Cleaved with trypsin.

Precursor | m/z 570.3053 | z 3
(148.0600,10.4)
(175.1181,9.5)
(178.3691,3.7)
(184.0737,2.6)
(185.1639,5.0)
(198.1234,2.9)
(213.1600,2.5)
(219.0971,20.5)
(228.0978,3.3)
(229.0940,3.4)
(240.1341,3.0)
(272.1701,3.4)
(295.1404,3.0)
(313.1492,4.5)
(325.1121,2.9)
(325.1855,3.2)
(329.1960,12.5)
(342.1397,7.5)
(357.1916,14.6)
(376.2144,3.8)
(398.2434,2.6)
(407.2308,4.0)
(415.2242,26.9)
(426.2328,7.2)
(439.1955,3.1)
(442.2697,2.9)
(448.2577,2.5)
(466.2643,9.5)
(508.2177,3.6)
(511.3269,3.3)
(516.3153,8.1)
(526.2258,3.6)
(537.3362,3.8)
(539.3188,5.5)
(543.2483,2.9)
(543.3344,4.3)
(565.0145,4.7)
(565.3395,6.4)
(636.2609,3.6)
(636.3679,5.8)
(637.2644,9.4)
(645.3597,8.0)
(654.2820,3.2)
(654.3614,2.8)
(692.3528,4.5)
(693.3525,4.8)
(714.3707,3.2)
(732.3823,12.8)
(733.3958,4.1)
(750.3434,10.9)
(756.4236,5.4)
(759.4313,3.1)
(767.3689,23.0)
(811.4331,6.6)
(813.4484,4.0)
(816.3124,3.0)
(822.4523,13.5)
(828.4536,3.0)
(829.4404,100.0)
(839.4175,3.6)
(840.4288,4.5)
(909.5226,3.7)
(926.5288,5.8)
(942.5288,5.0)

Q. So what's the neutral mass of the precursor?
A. A neutral mass of 1707.894 Da follows from (m/z − 1.00728) × 3.

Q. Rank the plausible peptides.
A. [Acetyl]-ANNPSQLLPSELIDR
Assignment confidence: 0.90
Other possibilities: none close

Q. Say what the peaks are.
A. y_1 at 175.1181, y_4 at 516.3153, y_5 at 645.3597, y_6 at 732.3823, y_7 at 829.4404, y_7++ at 415.2242, y_8 at 942.5288, b_2 at 228.0978, b_3 at 342.1397, b_4 at 439.1955, b_5 at 526.2258, b_6 at 654.2820, b_7 at 767.3689, y_6-H2O at 714.3707, y_7-H2O at 811.4331, b_3-NH3 at 325.1121, b_5-H2O at 508.2177, b_6-H2O at 636.2609, b_6-NH3 at 637.2644, b_7-NH3 at 750.3434, internal NN at 229.0940, internal PSQ-H2O at 295.1404, internal PSQ at 313.1492, internal PSQL at 426.2328, internal PSQLL at 539.3188, internal PSQLLP at 636.3679

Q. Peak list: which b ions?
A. b2, b3, b4, b5, b6 and b7.

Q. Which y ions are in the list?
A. y1, y4, y5, y6, y7 and y8.